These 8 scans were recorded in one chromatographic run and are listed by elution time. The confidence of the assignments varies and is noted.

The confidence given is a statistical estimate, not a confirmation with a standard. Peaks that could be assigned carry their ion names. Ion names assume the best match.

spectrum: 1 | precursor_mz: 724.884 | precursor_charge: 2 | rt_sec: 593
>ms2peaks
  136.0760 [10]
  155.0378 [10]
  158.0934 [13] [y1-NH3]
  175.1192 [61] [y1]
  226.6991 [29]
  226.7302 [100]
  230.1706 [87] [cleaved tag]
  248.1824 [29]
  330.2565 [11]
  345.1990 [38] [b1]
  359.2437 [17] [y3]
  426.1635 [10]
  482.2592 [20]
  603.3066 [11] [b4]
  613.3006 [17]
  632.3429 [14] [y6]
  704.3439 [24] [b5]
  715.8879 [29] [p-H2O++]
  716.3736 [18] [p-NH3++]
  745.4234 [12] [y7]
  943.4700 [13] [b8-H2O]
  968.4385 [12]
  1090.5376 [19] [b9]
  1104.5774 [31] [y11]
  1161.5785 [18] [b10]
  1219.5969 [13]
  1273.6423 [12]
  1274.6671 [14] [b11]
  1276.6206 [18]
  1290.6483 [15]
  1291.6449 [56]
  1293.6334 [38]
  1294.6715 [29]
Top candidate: [TMT6plex]-DSGNTIGSEAIR
ID confidence: 95%

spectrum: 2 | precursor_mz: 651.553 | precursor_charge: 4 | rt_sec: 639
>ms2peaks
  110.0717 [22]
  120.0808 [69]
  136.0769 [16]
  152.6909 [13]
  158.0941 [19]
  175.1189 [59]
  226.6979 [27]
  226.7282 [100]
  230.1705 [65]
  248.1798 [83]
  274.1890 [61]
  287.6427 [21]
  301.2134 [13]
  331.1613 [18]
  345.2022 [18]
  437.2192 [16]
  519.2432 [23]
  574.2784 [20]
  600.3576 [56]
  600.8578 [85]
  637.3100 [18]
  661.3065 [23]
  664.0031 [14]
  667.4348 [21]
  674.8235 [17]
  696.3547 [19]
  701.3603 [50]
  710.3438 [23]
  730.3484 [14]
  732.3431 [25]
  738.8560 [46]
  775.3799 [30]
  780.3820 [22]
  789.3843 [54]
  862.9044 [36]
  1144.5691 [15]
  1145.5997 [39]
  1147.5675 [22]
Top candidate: not identified

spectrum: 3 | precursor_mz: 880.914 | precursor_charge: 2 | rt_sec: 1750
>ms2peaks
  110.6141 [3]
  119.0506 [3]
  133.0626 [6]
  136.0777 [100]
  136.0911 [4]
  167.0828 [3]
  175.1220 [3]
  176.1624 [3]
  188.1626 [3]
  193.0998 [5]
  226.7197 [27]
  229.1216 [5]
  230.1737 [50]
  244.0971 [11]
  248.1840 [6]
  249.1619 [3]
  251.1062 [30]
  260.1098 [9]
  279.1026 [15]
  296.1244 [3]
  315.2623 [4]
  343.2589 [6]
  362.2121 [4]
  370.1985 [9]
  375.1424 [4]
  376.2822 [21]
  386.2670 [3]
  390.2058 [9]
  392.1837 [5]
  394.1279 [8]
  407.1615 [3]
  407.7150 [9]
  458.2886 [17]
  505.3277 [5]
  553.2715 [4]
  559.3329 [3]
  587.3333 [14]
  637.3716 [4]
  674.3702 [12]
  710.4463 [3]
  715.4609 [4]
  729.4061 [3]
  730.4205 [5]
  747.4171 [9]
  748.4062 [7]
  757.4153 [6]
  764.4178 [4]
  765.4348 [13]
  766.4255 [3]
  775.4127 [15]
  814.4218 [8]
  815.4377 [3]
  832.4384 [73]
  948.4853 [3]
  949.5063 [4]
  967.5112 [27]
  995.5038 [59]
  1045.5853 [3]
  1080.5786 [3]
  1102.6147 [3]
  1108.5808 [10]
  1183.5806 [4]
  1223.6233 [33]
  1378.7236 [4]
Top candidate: no peptide assigned

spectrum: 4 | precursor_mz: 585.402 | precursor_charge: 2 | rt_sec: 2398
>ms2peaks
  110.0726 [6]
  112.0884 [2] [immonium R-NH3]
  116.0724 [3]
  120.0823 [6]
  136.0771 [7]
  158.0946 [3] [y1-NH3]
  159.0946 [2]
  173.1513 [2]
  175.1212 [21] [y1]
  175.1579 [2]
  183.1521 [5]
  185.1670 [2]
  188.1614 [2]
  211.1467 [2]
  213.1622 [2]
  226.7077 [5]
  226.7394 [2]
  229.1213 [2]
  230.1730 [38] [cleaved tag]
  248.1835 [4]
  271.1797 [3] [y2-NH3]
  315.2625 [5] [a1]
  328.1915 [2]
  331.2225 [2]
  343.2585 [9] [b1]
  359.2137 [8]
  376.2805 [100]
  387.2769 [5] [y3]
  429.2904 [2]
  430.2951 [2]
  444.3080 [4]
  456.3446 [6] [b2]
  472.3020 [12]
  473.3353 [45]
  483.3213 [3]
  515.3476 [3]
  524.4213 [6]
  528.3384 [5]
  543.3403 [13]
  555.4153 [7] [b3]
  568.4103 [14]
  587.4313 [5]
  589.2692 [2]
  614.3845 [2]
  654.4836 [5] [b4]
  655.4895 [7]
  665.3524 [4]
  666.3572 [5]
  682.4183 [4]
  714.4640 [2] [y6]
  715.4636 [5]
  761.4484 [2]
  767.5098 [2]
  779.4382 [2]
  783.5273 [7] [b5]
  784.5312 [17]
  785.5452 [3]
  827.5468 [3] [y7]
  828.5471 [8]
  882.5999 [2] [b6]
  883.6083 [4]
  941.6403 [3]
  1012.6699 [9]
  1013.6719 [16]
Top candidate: [TMT6plex]-LIVVEVLR
ID confidence: 95%

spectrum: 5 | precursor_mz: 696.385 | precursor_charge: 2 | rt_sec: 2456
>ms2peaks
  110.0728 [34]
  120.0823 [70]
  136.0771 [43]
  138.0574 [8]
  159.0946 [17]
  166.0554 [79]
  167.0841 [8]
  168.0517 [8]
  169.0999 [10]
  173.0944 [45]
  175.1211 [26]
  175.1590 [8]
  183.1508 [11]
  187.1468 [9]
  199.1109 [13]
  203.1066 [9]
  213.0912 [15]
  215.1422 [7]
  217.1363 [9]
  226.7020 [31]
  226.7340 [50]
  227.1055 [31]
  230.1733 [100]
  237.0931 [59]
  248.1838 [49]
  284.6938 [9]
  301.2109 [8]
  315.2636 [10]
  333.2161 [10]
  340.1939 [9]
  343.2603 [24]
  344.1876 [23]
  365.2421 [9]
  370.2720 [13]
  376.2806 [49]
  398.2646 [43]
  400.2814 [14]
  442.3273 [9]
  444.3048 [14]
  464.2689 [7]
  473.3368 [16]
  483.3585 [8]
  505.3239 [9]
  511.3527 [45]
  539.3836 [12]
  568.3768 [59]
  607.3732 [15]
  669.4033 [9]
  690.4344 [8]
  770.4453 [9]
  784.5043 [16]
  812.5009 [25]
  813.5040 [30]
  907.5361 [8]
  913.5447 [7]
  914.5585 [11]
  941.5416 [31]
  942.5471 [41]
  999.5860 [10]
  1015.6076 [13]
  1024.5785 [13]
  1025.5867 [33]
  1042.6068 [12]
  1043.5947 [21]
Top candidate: no peptide assigned

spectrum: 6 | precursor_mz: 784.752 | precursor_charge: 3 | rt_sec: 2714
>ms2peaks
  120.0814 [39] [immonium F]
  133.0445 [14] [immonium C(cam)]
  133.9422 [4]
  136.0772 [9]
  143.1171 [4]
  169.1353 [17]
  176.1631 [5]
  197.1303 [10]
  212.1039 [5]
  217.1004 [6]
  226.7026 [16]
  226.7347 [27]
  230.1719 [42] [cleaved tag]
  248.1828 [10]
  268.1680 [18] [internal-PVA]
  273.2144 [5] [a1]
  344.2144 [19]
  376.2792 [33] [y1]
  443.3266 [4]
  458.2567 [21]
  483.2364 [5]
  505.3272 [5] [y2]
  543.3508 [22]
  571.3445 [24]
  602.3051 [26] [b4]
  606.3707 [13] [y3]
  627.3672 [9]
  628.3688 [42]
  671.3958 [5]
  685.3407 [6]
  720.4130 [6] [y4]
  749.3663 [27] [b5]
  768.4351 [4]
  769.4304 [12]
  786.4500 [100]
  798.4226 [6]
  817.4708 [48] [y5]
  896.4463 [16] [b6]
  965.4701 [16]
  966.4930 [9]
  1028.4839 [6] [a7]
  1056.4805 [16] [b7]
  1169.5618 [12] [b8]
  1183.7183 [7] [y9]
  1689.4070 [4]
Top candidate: [TMT6plex]-ADADFFC[Carbamidomethyl]LPVAVPNTEK[TMT6plex]
ID confidence: 90%

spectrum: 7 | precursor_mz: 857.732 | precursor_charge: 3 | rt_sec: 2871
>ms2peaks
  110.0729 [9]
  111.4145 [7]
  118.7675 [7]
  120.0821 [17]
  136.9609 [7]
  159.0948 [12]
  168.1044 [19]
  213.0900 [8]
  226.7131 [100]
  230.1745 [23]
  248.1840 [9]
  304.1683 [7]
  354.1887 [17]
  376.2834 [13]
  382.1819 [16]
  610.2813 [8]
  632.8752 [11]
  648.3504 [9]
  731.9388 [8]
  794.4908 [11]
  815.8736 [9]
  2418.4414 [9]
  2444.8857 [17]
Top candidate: unknown

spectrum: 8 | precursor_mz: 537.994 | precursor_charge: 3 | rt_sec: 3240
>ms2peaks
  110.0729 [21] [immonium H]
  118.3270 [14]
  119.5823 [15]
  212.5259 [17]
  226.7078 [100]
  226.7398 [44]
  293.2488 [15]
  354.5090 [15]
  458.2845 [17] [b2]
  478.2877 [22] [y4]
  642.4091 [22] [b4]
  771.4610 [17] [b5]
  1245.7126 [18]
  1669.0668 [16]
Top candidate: [TMT6plex]-IDLAELLHFVGR
ID confidence: 90%

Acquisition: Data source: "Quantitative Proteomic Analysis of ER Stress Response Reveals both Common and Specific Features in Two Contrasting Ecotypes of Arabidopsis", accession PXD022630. The origin of the sample is Arabidopsis thaliana. Whole 9-day-old seedlings treated 12 h with 5 µg/mL tunicamycin or untreated; urea lysis, TCA precipitation, trypsin digestion, TMT labelling, high-pH reverse-phase fractionation, nanoLC-MS/MS on Q Exactive Plus. Conditions of this sample: material: whole seedlings. Peptides were generated by digestion with trypsin. Frag. method: HCD.